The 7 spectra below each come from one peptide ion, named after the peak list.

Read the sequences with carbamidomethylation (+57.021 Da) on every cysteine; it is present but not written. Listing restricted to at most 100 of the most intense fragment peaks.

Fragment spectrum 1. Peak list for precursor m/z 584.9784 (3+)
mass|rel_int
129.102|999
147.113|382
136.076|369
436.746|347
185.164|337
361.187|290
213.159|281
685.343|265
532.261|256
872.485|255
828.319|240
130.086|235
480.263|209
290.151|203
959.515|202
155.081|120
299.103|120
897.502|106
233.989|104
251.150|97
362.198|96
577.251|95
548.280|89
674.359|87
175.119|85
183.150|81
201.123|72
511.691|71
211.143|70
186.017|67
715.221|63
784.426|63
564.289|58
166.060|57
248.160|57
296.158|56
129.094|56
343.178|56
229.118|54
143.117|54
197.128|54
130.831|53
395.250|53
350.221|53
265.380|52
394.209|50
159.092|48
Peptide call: [Carbamyl]-KYAAELHLVHWNTK
Probability correct: 99%
Fragment assignments: y1-H2O at 129.102, y1-NH3 at 130.086, imm Y at 136.076, y1 at 147.113, imm W at 159.092, y2 at 248.160, y5²⁺ at 343.178, internal HLV at 350.221, y3 at 362.198, y4 at 548.280, y11²⁺ at 674.359, y5 at 685.343, y7 at 897.502

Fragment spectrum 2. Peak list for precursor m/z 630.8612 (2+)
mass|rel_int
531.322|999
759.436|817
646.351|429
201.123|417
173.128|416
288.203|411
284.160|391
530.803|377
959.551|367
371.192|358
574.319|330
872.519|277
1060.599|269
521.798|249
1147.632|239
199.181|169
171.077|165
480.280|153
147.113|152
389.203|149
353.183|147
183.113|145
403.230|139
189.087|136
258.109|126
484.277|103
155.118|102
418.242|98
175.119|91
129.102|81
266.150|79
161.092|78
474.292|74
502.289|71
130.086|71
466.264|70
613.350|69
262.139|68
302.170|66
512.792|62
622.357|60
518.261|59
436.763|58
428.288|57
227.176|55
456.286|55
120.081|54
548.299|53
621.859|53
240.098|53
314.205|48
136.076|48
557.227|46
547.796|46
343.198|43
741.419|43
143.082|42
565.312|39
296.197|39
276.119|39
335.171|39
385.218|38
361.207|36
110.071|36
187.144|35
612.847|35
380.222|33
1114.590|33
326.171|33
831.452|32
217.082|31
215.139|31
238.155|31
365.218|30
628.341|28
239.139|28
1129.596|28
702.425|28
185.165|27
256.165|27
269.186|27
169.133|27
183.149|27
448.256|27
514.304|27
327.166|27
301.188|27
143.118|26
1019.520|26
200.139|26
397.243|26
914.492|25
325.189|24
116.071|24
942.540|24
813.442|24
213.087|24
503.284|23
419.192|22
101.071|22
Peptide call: ISTSILDLRDK
Probability correct: 99%
Fragment assignments: y1-H2O at 129.102, y1-NH3 at 130.086, y1 at 147.113, internal ST-CO at 161.092, internal ST-H2O at 171.077, a2 at 173.128, b2-H2O at 183.113, internal ST at 189.087, internal IL-CO at 199.181, b2 at 201.123, internal IL at 227.176, internal STS-H2O at 258.109, y2 at 262.139, internal STS at 276.119, b3-H2O at 284.160, internal SIL-H2O at 296.197, b3 at 302.170, internal SIL at 314.205, a4 at 361.207, b4-H2O at 371.192, y6²⁺ at 380.222, internal DLR at 385.218, b4 at 389.203, y3 at 418.242, y7²⁺ at 436.763, a5 at 474.292, y8²⁺ at 480.280, b5-H2O at 484.277, b5 at 502.289, y4-NH3 at 514.304, y9-H2O²⁺ at 521.798, y9²⁺ at 530.803, y4 at 531.322, y10-H2O²⁺ at 565.312, y10²⁺ at 574.319, parent-H2O²⁺ at 621.859, parent-H2O²⁺ isotope at 622.357, y5-H2O at 628.341, y5 at 646.351, y6-H2O at 741.419, y6 at 759.436, y7 at 872.519, y8 at 959.551, y9 at 1060.599, y10 at 1147.632

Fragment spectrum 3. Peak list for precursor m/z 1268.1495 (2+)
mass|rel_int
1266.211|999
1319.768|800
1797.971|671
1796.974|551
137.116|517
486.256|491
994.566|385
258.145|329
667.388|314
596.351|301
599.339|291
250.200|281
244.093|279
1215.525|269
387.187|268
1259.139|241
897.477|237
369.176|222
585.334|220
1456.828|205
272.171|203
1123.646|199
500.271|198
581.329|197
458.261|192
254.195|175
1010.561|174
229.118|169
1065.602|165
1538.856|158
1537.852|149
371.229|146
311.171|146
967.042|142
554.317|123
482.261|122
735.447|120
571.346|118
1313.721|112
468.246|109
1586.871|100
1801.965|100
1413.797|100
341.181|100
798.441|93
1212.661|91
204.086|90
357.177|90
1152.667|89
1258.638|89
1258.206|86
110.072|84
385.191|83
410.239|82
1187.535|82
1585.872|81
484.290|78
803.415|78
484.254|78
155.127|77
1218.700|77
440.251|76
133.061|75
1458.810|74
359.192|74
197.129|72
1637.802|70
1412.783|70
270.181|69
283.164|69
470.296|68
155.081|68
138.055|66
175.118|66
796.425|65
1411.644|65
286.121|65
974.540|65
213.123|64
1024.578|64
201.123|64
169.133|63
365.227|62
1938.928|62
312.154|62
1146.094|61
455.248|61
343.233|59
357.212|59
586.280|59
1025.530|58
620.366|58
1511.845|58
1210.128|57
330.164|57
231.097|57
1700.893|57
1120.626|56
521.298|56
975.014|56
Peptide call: DQLQTFSEEHPVLLTEAPLNPR picked at isotope +1
Probability correct: 90%
Fragment assignments: imm H at 110.072, y1 at 175.118, b2 at 244.093, y2 at 272.171, b3 at 357.177, b5 at 586.280, y5 at 596.351, y6 at 667.388, y7 at 796.425, y8 at 897.477, y17²⁺ at 975.014, y9 at 1010.561, y18²⁺ at 1025.530, y10 at 1123.646, y20²⁺ at 1146.094, a10 at 1187.535, y21²⁺ at 1210.128, b10 at 1215.525, parent-H2O²⁺ at 1258.638, parent-NH3²⁺ at 1259.139, y12 at 1319.768, b12 at 1411.644, y13 at 1456.828, y14 at 1585.872, y14 isotope at 1586.871, b14 at 1637.802, b17 at 1938.928

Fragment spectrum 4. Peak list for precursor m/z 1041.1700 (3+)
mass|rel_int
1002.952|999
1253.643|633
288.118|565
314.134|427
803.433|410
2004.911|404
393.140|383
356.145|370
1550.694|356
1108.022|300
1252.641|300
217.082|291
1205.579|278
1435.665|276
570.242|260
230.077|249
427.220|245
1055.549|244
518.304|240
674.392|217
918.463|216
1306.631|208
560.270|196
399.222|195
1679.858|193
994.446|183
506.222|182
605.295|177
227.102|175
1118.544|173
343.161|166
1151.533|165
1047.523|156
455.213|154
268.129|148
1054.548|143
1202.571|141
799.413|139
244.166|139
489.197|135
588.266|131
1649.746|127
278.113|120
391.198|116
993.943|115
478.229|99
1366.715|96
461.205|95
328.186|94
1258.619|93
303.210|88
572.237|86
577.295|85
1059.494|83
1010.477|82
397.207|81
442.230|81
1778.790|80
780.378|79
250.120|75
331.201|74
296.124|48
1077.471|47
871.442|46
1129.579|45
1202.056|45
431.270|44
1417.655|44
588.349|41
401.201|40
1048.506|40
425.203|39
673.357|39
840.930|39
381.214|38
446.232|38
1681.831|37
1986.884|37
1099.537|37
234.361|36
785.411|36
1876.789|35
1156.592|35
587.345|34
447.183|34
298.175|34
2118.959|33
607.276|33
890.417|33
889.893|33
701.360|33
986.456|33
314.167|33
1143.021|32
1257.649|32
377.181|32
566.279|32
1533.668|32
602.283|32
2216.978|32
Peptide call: VLDNYLTSPLPEEVDETSAEDEGVSQRK picked at isotope +1
Probability correct: 90%
Fragment assignments: internal PE at 227.102, internal DN at 230.077, internal NY-CO at 250.120, internal NY at 278.113, internal SAE at 288.118, internal SPL at 298.175, y2 at 303.210, b3 at 328.186, internal LDN at 343.161, internal PEE at 356.145, internal NYL at 391.198, internal DNY at 393.140, internal LTSP at 399.222, b4-NH3 at 425.203, y3 at 431.270, b4 at 442.230, internal PEEV at 455.213, internal LDNY at 506.222, y4 at 518.304, internal PLPEE at 566.279, internal PEEVD at 570.242, a5 at 577.295, b5-NH3 at 588.266, b5 at 605.295, y6 at 674.392, b6-NH3 at 701.360, y7 at 803.433, y16²⁺ at 889.893, y8 at 918.463, y18-H2O²⁺ at 993.943, y18-NH3²⁺ at 994.446, y18²⁺ at 1002.952, y9 at 1047.523, y19²⁺ at 1059.494, y20²⁺ at 1108.022, y10 at 1118.544, y21-NH3²⁺ at 1143.021, y21²⁺ at 1151.533, y22²⁺ at 1202.056, y11 at 1205.579, y23²⁺ at 1258.619, y12 at 1306.631, y13-H2O at 1417.655, y13 at 1435.665, y14-NH3 at 1533.668, y14 at 1550.694, y15 at 1649.746, y16 at 1778.790, y18-H2O at 1986.884, y18 at 2004.911

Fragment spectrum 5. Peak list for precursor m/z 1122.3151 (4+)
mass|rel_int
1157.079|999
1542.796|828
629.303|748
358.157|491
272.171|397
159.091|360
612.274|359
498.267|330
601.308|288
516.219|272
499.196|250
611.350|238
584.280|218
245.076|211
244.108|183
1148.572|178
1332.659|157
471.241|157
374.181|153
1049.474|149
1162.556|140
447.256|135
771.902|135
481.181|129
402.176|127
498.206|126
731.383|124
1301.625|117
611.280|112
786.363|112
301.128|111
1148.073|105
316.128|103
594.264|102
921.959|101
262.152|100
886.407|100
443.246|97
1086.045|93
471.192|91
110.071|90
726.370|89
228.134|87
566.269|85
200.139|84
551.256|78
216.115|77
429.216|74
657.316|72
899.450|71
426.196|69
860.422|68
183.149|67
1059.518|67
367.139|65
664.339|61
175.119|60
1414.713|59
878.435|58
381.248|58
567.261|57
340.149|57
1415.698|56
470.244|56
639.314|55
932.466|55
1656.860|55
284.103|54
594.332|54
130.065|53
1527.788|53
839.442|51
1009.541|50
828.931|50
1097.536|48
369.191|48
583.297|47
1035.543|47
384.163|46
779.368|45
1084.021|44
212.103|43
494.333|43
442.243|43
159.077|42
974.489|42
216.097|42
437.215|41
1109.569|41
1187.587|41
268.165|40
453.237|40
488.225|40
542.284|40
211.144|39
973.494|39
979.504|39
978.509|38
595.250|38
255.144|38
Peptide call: [Acetyl]-DCHLAQVPSHTVVARSMGGKEDLIWELLNQAQEHFGKDK
Probability correct: 90%
Fragment assignments: imm H at 110.071, imm W at 159.091, b6²⁺ at 384.163, internal IWE at 429.216, y4 at 447.256, b10²⁺ at 594.264, y5 at 594.332, y6 at 731.383, b14²⁺ at 779.368, y14²⁺ at 828.931, y7 at 860.422, y15²⁺ at 921.959, y16²⁺ at 978.509, y9 at 1059.518, y19-H2O²⁺ at 1148.073, y19-NH3²⁺ at 1148.572, y19²⁺ at 1157.079, y10 at 1187.587, y11 at 1301.625, y12 at 1414.713, b25²⁺ at 1415.698, y13 at 1527.788, y14 at 1656.860

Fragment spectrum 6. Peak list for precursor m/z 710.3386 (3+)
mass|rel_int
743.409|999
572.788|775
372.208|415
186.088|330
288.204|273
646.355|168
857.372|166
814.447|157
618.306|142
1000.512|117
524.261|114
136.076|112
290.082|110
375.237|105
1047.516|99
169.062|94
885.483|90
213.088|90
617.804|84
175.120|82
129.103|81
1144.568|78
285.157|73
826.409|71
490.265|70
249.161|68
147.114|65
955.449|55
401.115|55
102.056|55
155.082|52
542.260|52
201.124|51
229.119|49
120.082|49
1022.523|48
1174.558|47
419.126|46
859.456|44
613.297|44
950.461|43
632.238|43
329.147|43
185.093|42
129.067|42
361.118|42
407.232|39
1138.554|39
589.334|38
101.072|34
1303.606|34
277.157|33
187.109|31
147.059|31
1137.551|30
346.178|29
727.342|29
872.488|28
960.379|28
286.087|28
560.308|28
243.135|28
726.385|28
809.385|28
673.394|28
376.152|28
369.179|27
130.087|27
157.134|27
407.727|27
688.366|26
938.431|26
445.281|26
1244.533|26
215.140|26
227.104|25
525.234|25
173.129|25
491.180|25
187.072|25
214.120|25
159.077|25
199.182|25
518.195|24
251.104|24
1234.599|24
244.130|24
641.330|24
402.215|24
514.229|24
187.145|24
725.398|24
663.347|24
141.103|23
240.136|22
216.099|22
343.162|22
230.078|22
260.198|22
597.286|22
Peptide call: [Carbamyl]-GQVGGDVNVEMDAAPGVDLSR
Probability correct: 90%
Fragment assignments: imm Q at 101.072, imm E at 102.056, y1 at 175.120, internal VGG at 214.120, internal GGD at 230.078, internal AAP at 240.136, internal QVG at 285.157, internal DVN at 329.147, internal NVE at 343.162, internal PGVD at 369.179, y7²⁺ at 372.208, y3 at 375.237, y8²⁺ at 407.727, y4 at 490.265, y5 at 589.334, y6 at 646.355, y7-H2O at 725.398, y7-NH3 at 726.385, y7 at 743.409, y8 at 814.447, y9 at 885.483, y10 at 1000.512, b12 at 1244.533

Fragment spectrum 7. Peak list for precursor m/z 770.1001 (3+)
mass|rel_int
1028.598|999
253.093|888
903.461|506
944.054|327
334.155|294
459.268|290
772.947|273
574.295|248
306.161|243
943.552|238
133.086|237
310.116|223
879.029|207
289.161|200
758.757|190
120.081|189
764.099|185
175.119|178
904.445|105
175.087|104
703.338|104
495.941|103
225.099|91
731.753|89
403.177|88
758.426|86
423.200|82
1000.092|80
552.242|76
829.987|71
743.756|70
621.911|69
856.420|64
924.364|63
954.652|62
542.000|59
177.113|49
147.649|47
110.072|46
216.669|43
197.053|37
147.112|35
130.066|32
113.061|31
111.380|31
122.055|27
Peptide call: DHGLEVLGLVRVPLYTQKDR
Probability correct: 90%
Fragment assignments: imm H at 110.072, y1 at 175.119, a2 at 225.099, b2 at 253.093, b3 at 310.116, b4 at 423.200, b5 at 552.242, y19³⁺ at 731.753, parent-H2O³⁺ at 764.099, y13²⁺ at 772.947, y15²⁺ at 879.029, y16²⁺ at 943.552, y16²⁺ isotope at 944.054, y17²⁺ at 1000.092, y18²⁺ at 1028.598

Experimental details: The origin of the sample is Homo sapiens. The proteins were cleaved with trypsin. Ions fragmented via HCD.